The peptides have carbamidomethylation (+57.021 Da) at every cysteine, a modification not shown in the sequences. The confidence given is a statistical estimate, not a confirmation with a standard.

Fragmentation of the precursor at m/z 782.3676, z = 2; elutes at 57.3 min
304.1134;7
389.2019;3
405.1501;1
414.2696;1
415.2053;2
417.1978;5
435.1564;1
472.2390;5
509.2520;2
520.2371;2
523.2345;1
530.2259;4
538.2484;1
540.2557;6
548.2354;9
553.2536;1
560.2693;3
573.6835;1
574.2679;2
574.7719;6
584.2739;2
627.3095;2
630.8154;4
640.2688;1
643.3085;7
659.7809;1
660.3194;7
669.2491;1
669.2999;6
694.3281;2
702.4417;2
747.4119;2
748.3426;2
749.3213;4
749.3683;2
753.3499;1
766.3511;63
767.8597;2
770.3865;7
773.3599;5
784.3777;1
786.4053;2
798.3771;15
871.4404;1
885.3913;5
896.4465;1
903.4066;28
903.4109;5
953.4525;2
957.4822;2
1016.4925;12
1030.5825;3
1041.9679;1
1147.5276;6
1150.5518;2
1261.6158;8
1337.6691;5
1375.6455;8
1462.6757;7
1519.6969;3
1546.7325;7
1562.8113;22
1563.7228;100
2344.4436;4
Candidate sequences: {"TSDLMLHPEFMSR": 0.99}
Formula: C67H106N18O21S2; Calculated monoisotopic mass: 1562.7221 Da; Share of listed intensity explained: 68%; Bond coverage: 9 of 12; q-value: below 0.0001; Neutral mass: 1562.721 Da; Stretches of unproven order: F10-R13
Marked peaks: {"b3": 304.1134, "a4": 389.2019, "b4": 417.1978, "a5": 520.2371, "y4-17": 523.2345, "b5-18": 530.2259, "y4": 540.2557, "b5": 548.2354, "y9^2": 574.2679, "y10^2": 630.8154, "b6-18": 643.3085, "y5": 669.2999, "y6-18": 748.3426, "y6-17": 749.3213, "y6": 766.3511, "a7": 770.3865, "precursor-18^2": 773.3599, "b7": 798.3771, "y7-18": 885.3913, "y7": 903.4109, "y8": 1016.4925, "y9": 1147.5276, "y11": 1375.6455, "y12": 1462.6757, "precursor": 1563.7228}

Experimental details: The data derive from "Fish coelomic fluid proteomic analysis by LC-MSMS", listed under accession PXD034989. Enzyme: trypsin. The mass spectrometer used for acquisition was timsTOF Pro.